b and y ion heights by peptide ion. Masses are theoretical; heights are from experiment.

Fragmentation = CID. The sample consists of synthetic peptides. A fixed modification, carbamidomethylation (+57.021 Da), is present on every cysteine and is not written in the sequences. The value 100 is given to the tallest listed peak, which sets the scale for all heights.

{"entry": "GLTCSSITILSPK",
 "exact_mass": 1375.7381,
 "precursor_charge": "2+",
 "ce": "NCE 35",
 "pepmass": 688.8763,
 "mz_values": [244.17, 272.16, 331.20, 386.25, 432.19, 444.28, 473.28, 519.22, 553.30, 557.37, 603.82, 606.26, 658.41, 660.37, 719.34, 771.50, 820.39, 858.53, 933.47, 945.56, 1046.56, 1105.59, 1133.59, 1206.64, 1230.64, 1319.72],
 "intensity_values": [19.0, 7.2, 19.0, 1.5, 6.2, 26.4, 3.2, 12.9, 19.0, 21.9, 100.0, 12.3, 74.2, 18.4, 17.2, 29.3, 7.7, 30.8, 10.5, 36.2, 18.6, 21.6, 39.6, 3.2, 5.0, 0.3],
 "ion": ["y2", "b3", "y3", "y7^2", "b4", "y4", "y9^2", "b5", "y10^2", "y5", "y11^2", "b6", "y6", "y12^2", "b7", "y7", "b8", "y8", "b9", "y9", "b10", "y10", "b11", "y11", "b12", "y12"]}

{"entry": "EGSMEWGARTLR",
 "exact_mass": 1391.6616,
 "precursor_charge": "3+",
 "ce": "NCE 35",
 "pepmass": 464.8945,
 "mz_values": [175.12, 187.07, 273.18, 274.10, 288.20, 308.70, 337.21, 389.25, 405.14, 430.25, 494.77, 502.72, 534.19, 545.35, 553.24, 560.29, 603.81, 609.78, 616.39, 632.32, 673.41, 720.27, 777.29, 859.49, 1105.47],
 "intensity_values": [0.8, 1.6, 2.7, 0.2, 0.8, 3.4, 44.2, 3.2, 0.7, 100.0, 46.6, 1.3, 0.4, 1.0, 0.6, 6.2, 18.5, 4.6, 0.2, 2.0, 0.2, 0.1, 0.1, 0.1, 0.1],
 "ion": ["y1", "b2", "y4^2", "b3", "y2", "y5^2", "y6^2", "y3", "b4", "y7^2", "y8^2", "b9^2", "b5", "y4", "b10^2", "y9^2", "y10^2", "b11^2", "y5", "y11^2", "y6", "b6", "b7", "y7", "b10"]}

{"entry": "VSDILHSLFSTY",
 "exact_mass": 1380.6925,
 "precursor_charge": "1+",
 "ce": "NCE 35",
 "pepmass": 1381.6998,
 "mz_values": [415.22, 528.30, 630.31, 665.36, 717.35, 752.39, 854.40, 865.48, 967.49, 1012.55, 1080.57, 1099.58, 1195.60, 1200.63, 1282.63],
 "intensity_values": [1.4, 2.6, 1.1, 25.0, 0.6, 28.1, 21.7, 41.8, 11.5, 100.0, 8.7, 28.2, 2.4, 45.3, 0.8],
 "ion": ["b4", "b5", "y5", "b6", "y6", "b7", "y7", "b8", "y8", "b9", "y9", "b10", "y10", "b11", "y11"]}

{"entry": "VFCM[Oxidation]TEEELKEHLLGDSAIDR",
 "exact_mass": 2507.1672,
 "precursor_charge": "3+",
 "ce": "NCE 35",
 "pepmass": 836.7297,
 "mz_values": [247.14, 281.15, 290.15, 367.18, 403.23, 407.17, 474.27, 480.26, 548.79, 554.21, 561.30, 613.31, 642.29, 655.26, 676.33, 677.36, 706.81, 733.35, 775.34, 784.30, 798.42, 831.88, 846.43, 862.94, 888.42, 913.34, 916.93, 927.47, 959.52, 974.45, 977.99, 1017.96, 1042.39, 1051.51, 1096.57, 1110.02, 1131.52, 1155.47, 1205.06, 1225.62, 1283.56, 1353.71, 1412.61, 1466.80, 1549.67, 1595.84],
 "intensity_values": [3.0, 0.9, 1.8, 2.5, 4.4, 7.2, 5.6, 2.5, 12.3, 9.8, 40.1, 5.1, 5.1, 4.1, 10.6, 22.3, 11.8, 100.0, 37.2, 11.0, 27.9, 0.4, 62.3, 24.2, 48.4, 5.4, 5.6, 26.1, 35.2, 46.6, 50.9, 5.3, 8.6, 27.0, 9.1, 5.9, 66.5, 8.9, 3.5, 6.4, 0.9, 1.0, 4.4, 3.3, 1.1, 1.5],
 "ion": ["b2", "y5^2", "y2", "y7^2", "y3", "b3", "y4", "y9^2", "y10^2", "b4", "y5", "y11^2", "b10^2", "b5", "y6", "y12^2", "b11^2", "y7", "b12^2", "b6", "y14^2", "b13^2", "y8", "y15^2", "b14^2", "b7", "b15^2", "y16^2", "y9", "b16^2", "y17^2", "b17^2", "b8", "y18^2", "y10", "b19^2", "y19^2", "b9", "y20^2", "y11", "b10", "y12", "b11", "y13", "b12", "y14"]}

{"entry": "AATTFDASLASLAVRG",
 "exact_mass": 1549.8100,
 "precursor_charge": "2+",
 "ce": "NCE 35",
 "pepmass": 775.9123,
 "mz_values": [232.14, 244.13, 331.21, 345.18, 402.25, 437.26, 492.25, 515.33, 530.29, 602.36, 607.27, 654.35, 673.40, 678.31, 704.88, 738.40, 740.39, 765.34, 786.48, 873.52, 878.43, 944.55, 949.46, 1036.49, 1059.58, 1149.58, 1206.65, 1220.62, 1307.70, 1319.68, 1408.74],
 "intensity_values": [9.2, 0.6, 21.3, 1.7, 55.3, 0.1, 5.4, 34.8, 0.6, 87.0, 8.4, 2.1, 88.6, 12.0, 7.5, 100.0, 0.9, 6.0, 28.1, 45.5, 16.4, 22.2, 31.2, 10.3, 43.2, 11.5, 14.6, 16.8, 5.3, 22.4, 0.7],
 "ion": ["y2", "b3", "y3", "b4", "y4", "y9^2", "b5", "y5", "y11^2", "y6", "b6", "y13^2", "y7", "b7", "y14^2", "b15^2", "y15^2", "b8", "y8", "y9", "b9", "y10", "b10", "b11", "y11", "b12", "y12", "b13", "y13", "b14", "y14"]}